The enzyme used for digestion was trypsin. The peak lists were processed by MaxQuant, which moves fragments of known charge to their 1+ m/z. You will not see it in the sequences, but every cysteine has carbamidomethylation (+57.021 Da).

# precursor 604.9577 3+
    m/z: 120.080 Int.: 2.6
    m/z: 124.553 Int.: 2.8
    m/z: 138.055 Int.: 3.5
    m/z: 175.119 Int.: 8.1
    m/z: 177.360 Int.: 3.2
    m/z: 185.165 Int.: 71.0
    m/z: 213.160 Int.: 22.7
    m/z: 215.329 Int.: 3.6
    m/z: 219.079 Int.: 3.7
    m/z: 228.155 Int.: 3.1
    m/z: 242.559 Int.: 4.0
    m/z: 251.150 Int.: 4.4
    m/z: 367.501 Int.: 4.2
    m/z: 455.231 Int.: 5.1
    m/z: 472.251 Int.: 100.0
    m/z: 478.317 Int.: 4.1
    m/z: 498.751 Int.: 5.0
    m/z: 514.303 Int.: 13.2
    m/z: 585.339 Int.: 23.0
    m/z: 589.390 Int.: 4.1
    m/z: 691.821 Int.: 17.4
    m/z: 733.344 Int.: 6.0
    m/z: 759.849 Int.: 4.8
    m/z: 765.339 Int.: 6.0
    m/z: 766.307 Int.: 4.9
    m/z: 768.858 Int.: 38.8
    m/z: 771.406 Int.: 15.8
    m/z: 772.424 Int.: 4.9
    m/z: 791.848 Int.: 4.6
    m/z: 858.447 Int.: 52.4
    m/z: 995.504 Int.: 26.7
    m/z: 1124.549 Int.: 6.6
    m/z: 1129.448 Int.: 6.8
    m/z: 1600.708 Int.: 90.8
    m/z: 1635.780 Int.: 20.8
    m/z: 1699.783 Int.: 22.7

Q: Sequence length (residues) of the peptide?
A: Length: 15 residues.

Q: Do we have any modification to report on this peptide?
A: The answer is yes: oxidation on M4.

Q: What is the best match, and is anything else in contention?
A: IVAM[Oxidation]EEEHSWIPAER [99%]

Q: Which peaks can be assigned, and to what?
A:
  175.119 y1
  185.165 a2
  213.160 b2
  219.079 internal AM[Oxidation]
  472.251 y4
  585.339 y5
  691.821 y11++
  733.344 y12-CH4SO++
  765.339 y12++
  791.848 y13-H2O++
  858.447 y7
  995.504 y8
  1124.549 y9
  1600.708 y13
  1635.780 y14-CH4SO
  1699.783 y14

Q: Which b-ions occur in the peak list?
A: b2.

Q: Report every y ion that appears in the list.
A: y1, y4, y5, y7, y8, y9, y11, y12, y13 and y14.

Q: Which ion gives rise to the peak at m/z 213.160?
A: m/z 213.160 is labelled b2, which refers to the first 2 residues (IV), charge 1+.

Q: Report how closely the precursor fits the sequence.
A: The computed m/z is 604.9577; the error is therefore 0.0 ppm.